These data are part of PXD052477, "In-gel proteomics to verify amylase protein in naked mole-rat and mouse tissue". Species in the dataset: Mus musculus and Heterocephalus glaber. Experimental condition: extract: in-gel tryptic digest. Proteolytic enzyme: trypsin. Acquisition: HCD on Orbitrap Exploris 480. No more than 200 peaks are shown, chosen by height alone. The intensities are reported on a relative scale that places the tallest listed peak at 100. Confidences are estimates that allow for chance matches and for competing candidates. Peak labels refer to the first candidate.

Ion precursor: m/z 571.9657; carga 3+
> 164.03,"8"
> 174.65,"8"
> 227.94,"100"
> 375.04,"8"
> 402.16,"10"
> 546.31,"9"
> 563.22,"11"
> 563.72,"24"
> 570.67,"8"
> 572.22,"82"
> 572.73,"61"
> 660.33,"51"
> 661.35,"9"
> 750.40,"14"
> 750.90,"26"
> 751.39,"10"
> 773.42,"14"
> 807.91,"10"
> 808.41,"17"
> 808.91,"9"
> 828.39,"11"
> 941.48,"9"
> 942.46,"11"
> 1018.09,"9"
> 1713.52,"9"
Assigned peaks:
660.33 y_5
750.40 y_12++
773.42 y_6
807.91 y_13++
808.41 y_13++ 13C
808.91 y_13++ 13C2
828.39 b_7
941.48 b_8
Match: VDVERDNLIDELQR
ID confidence: probable
Mods: none
Calculated mass: 1712.8693 Da
Bonds covered: 5 of 13
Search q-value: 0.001
Observed mass: 1712.875 Da